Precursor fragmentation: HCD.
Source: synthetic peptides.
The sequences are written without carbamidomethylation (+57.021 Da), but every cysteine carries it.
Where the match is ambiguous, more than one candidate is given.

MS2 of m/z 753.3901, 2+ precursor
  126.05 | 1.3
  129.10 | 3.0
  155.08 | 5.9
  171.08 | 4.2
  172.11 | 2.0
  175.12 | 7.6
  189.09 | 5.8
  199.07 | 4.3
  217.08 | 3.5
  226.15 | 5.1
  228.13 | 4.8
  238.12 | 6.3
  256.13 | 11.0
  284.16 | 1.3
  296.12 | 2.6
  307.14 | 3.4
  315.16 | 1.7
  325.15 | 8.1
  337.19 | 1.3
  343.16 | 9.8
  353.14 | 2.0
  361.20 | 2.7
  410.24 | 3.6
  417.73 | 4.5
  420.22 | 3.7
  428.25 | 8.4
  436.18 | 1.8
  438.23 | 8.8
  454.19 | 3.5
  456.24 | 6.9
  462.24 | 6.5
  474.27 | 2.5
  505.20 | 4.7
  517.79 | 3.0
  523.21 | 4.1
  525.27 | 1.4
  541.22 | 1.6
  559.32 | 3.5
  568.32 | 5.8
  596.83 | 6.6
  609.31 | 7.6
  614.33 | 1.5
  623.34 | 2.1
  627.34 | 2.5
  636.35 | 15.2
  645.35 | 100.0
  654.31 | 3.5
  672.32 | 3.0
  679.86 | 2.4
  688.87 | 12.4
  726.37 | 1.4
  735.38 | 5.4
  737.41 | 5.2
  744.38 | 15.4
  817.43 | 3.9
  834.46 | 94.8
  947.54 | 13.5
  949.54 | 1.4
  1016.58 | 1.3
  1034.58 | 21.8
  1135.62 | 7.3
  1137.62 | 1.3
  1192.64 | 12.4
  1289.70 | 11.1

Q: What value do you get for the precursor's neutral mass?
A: Evaluating 2 × (m/z − 1.00728) gives 1504.766 Da.

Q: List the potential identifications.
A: ESPGTSLPKFTWR (confidence 99%)

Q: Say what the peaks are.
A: 175.12 is y1, 361.20 is y2, 462.24 is y3, 609.31 is y4, 737.41 is y5, 834.46 is y6, 417.73 is y6++, 947.54 is y7, 474.27 is y7++, 1034.58 is y8, 517.79 is y8++, 1135.62 is y9, 568.32 is y9++, 1192.64 is y10, 596.83 is y10++, 1289.70 is y11, 645.35 is y11++, 688.87 is y12++, 217.08 is b2, 672.32 is b7, 817.43 is y6-NH3, 559.32 is y9-H2O++, 636.35 is y11-H2O++, 679.86 is y12-H2O++, 199.07 is b2-H2O, 296.12 is b3-H2O, 353.14 is b4-H2O, 454.19 is b5-H2O, 541.22 is b6-H2O, 654.31 is b7-H2O, 189.09 is a2, 744.38 is prec-H2O++, 155.08 is int(PG), 226.15 is int(PK), 238.12 is int(PGT-H2O), 256.13 is int(PGT), 343.16 is int(SPGT), 456.24 is int(PGTSL)

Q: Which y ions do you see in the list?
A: y1, y2, y3, y4, y5, y6, y7, y8, y9, y10, y11 and y12.

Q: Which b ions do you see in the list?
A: b2 and b7.

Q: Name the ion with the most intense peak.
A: The signal at m/z 645.35 corresponds to y11++, namely the last 11 residues (PGTSLPKFTWR), charge 2+.